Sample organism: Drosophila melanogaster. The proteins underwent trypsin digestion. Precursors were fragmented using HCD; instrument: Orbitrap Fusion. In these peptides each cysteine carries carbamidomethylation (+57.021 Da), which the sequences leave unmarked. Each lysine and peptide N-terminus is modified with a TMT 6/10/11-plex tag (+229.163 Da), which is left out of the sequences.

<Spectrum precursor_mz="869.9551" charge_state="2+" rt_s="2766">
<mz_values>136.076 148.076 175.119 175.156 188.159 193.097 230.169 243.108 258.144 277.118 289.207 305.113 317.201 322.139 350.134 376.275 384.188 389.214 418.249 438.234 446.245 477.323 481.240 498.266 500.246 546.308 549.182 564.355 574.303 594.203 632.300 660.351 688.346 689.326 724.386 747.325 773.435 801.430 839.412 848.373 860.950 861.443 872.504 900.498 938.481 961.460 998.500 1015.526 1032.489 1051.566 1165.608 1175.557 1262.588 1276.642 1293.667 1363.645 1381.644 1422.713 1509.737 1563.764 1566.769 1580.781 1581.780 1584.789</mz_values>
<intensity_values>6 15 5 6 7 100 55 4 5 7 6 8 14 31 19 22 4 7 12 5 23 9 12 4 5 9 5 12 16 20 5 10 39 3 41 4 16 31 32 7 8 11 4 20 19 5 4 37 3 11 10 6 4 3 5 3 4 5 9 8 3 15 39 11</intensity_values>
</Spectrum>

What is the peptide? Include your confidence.
SEQNLVDCSTK
Reliability: almost certain, 99%

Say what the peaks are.
376.275: y1 | 477.323: y2 | 564.355: y3 | 724.386: y4 | 839.412: y5 | 938.481: y6 | 1051.566: y7 | 1165.608: y8 | 1293.667: y9 | 1422.713: y10 | 317.201: b1 | 446.245: b2 | 574.303: b3 | 688.346: b4 | 801.430: b5 | 900.498: b6 | 1015.526: b7 | 1175.557: b8 | 1262.588: b9 | 1363.645: b10 | 1276.642: y9-17 | 998.500: b7-17 | 289.207: a1 | 418.249: a2 | 546.308: a3 | 660.351: a4 | 773.435: a5 | 872.504: a6 | 860.950: p-18^2+ | 861.443: p-17^2+ | 243.108: int(QN) | 230.169: tag ion

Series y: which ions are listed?
y1, y2, y3, y4, y5, y6, y7, y8, y9 and y10.